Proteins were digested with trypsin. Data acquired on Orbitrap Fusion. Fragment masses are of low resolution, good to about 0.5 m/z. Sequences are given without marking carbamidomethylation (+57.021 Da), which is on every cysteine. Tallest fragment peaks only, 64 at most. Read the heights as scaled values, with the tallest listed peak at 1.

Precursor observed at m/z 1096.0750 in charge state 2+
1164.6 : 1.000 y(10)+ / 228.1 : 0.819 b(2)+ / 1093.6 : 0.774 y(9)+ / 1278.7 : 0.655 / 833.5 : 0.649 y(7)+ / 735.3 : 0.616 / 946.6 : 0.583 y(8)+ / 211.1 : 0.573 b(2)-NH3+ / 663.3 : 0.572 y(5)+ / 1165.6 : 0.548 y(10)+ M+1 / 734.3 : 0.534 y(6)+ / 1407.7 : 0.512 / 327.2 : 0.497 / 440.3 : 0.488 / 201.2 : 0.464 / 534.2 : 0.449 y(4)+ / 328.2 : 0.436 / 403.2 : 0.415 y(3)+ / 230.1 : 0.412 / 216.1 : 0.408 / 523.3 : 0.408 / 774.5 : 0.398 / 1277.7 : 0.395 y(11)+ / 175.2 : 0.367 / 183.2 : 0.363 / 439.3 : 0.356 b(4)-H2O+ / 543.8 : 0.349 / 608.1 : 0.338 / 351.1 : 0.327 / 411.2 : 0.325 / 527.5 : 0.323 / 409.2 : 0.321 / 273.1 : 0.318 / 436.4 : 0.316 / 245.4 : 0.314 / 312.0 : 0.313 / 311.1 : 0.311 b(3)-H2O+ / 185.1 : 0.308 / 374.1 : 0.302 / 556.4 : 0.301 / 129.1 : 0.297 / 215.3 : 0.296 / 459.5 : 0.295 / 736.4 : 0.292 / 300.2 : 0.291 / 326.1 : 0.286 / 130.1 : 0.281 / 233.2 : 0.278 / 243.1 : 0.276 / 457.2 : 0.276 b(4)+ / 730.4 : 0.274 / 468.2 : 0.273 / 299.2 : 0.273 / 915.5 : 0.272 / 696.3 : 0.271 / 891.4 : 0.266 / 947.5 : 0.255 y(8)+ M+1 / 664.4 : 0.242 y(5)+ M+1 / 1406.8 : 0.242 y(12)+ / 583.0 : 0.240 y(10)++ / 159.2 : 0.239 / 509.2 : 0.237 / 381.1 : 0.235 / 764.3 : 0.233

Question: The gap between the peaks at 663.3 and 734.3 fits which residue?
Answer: They sit 71.0 apart, and that matches alanine (A) (residue mass 71.0).

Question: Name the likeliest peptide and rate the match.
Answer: LNTQQSLELAFLVAEMLRD
Match confidence: 99%

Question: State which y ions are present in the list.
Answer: y3, y4, y5, y6, y7, y8, y9, y10, y11 and y12.

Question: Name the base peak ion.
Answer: m/z 1164.6 is labelled y(10)+, which refers to the last 10 residues (AFLVAEMLRD), charge 1+.

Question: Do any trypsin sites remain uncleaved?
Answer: 1 in total, after R18.

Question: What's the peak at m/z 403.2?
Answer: The identity of the m/z 403.2 peak is y(3)+: the last 3 residues (LRD), charge 1+.